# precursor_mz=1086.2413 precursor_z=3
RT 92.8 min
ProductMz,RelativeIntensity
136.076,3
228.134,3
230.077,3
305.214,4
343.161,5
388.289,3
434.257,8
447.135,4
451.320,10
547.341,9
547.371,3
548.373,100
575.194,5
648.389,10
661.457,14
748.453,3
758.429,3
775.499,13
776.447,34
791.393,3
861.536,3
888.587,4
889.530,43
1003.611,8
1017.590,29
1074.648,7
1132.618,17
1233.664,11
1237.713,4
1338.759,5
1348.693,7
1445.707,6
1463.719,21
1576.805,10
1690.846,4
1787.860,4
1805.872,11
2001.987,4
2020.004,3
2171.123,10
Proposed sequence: (+304.21)-EITQIQDTN(+0.98)DINDITYADLNLPK(+304.21)
P(correct): 0.99
Modified residues: a TMTpro tag on the N-terminus, deamidation on N9 and a TMTpro tag on K23
Mass error: +0.4 ppm
Backbone bonds with an ion: 22 of 22
Precursor neutral mass: 3255.702 Da
Order not fixed by the main ion series: none
Assignments: 451.320 [y1 +K(+304.21)] | 548.373 [y2 +P] | 661.457 [y3 +L] | 775.499 [y4 +N] | 888.587 [y5 +L] | 1003.611 [y6 +D] | 1074.648 [y7 +A] | 1237.713 [y8 +Y] | 1338.759 [y9 +T] | 434.257 [b1 +(+304.21)-E] | 547.341 [b2 +I] | 648.389 [b3 +T] | 776.447 [b4 +Q] | 889.530 [b5 +I] | 1017.590 [b6 +Q] | 1132.618 [b7 +D] | 1233.664 [b8 +T] | 1348.693 [b9 +N(+0.98)] | 1463.719 [b10 +D] | 1576.805 [b11 +I] | 1690.846 [b12 +N] | 1805.872 [b13 +D] | 2020.004 [b15 +IT] | 1445.707 [b10-H2O] | 1787.860 [b13-H2O] | 2001.987 [b15-H2O] | 748.453 [a4] | 861.536 [a5] | 228.134 [int IN] | 230.077 [int ND] | 343.161 [int DIN] | 447.135 [int DTN(+0.98)D] | 136.076 [immonium Y] | 305.214 [whole tag]

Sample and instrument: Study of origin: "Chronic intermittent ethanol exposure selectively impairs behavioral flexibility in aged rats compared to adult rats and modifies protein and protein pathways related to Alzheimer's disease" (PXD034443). Sample source (organism): Rattus norvegicus. The peptides come from proteins digested with trypsin. Tandem mass spectra were obtained on Q Exactive HF.